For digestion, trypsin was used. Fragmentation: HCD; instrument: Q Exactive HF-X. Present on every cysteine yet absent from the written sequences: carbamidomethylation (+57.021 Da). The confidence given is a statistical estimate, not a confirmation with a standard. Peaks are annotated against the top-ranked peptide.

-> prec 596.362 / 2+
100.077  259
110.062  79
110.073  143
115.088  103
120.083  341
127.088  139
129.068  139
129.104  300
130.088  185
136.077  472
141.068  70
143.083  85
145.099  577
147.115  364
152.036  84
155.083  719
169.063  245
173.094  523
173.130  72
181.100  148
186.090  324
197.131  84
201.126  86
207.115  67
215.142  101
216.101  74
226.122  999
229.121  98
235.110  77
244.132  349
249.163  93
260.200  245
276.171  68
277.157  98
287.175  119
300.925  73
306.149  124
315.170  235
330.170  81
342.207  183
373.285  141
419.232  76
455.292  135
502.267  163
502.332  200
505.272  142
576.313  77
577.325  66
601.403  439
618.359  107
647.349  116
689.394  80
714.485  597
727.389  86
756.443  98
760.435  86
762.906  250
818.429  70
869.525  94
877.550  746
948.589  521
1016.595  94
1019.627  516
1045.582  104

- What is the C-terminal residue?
  It is lysine (K).

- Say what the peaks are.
  internal AA-CO	115.088
y1-H2O+	129.104
y1-NH3+	130.088
imm. Y	136.077
internal AA	143.083
a2+	145.099
y1+	147.115
b2-H2O+	155.083
b2+	173.094
internal VE-CO	201.126
internal AY-CO	207.115
b3-H2O+	226.122
internal VE	229.121
internal AY	235.110
b3+	244.132
internal YL-CO	249.163
y2+	260.200
internal YL	277.157
a4+	287.175
internal AAY	306.149
b4+	315.170
internal LVE	342.207
y3+	373.285
internal AAYL	419.232
internal LVEI	455.292
y4+	502.332
internal YLVE	505.272
y5+	601.403
y6+	714.485
y7+	877.550
y8+	948.589
y9+	1019.627

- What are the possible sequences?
  ATAAYLVEIIK, probability 0.99

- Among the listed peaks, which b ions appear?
  b2, b3 and b4.

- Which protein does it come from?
  Carbamate kinase (arcC, A0AAW9JQ06, Carnobacterium maltaromaticum), residues 31 to 41.

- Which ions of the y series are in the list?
  y1, y2, y3, y4, y5, y6, y7, y8 and y9.